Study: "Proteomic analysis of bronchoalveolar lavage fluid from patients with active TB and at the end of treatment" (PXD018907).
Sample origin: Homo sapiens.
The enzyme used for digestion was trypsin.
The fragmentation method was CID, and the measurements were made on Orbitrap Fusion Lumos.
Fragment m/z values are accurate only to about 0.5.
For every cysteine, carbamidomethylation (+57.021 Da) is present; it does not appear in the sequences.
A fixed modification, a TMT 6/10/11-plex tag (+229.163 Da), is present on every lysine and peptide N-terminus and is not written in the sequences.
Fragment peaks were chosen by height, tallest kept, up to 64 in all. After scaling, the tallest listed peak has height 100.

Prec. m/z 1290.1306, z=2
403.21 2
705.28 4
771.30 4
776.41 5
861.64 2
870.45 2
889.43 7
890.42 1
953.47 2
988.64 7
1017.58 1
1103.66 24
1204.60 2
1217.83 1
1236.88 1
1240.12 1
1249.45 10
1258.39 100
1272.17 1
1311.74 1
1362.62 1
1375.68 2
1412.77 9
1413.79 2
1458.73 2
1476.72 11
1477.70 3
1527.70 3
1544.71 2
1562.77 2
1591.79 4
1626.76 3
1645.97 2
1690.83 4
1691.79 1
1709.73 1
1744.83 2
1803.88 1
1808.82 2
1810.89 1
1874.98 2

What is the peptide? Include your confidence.
EGCEAIVDTGTSLM(ox)VGPVDEVR
Chance of being right: 99%
Alternative assignments: none close

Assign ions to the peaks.
1103.66 [b8+], 1476.72 [y14+], 889.43 [b6+], 988.64 [b7+], 776.41 [b5+], 1591.79 [y15+], 771.30 [y7+], 1690.83 [y16+], 705.28 [b4+], 1477.70 [y14+ 13C], 1562.77 [b13+], 870.45 [y8+], 403.21 [y3+], 1204.60 [b9+], 1808.82 [b15+], 1458.73 [y14-H2O+], 1544.71 [b13-H2O+], 1362.62 [b11+], 1017.58 [y9+], 890.42 [b6+ 13C]

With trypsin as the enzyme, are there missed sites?
No, none.